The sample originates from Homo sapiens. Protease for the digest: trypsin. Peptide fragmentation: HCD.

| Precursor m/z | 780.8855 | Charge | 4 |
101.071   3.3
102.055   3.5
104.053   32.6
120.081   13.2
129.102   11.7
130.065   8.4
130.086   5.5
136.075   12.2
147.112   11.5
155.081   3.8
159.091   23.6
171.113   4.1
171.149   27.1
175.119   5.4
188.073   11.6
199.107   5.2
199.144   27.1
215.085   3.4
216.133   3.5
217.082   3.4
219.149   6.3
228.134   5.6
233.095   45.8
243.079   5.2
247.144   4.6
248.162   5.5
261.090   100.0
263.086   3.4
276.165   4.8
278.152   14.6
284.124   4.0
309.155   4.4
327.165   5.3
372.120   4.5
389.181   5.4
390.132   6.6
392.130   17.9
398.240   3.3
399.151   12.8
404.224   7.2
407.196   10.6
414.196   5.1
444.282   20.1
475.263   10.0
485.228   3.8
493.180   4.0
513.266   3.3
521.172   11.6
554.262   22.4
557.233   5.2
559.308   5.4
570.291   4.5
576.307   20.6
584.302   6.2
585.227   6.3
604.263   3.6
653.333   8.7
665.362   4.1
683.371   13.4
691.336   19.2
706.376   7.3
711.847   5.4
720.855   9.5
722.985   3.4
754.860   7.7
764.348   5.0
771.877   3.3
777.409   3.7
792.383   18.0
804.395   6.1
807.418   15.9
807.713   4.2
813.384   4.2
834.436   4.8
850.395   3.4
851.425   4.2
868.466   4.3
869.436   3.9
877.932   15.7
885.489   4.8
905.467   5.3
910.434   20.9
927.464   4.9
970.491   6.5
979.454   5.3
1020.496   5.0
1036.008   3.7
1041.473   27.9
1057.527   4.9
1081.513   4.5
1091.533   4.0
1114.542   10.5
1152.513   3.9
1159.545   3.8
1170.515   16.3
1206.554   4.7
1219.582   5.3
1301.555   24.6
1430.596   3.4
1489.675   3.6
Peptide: VVADGAGLPGEDWVFVSSKDADLTDTAQTR
Confidence: confident, 99%
Not ruled out: nothing close
Modifications: none
Elemental formula: C135H210N36O49
Calculated mass: 3119.5047 Da
Explained intensity: 31%
Backbone bonds with an ion: 20 of 29
Organism: Homo sapiens
Observed mass: 3119.513 Da
Residues whose order the peaks leave open: A3-A6, P9-D12, S17-K19
Identified fragments: 101.071 imm. Q, 102.055 imm. E, 120.081 imm. F, 159.091 imm. W, 171.149 a2, 175.119 y1, 199.144 b2, 276.165 y2, 284.124 int PGE, 399.151 int PGED, 404.224 y3, 475.263 y4, 513.266 b6, 570.291 b7, 576.307 y5, 585.227 int PGEDW, 665.362 b8-H2O, 683.371 b8, 691.336 y6, 754.860 y14 2+, 792.383 y7, 804.395 y15 2+, 813.384 y22 3+, 877.932 y16 2+, 905.467 y8, 927.464 y17 2+, 1020.496 y9, 1081.513 b12, 1091.533 y10, 1206.554 y11, 1219.582 y22 2+
Likely co-fragmented peptide: MEMEMEQVFEMK, 2+, precursor 781.33. Ions: 147.112 y1, 261.090 b2, 278.152 y2, 392.130 b3, 407.196 y3, 521.172 b4, 554.262 y4, 653.333 y5, 910.434 y7, 1041.473 y8, 1170.515 y9, 1301.555 y10, 1430.596 y11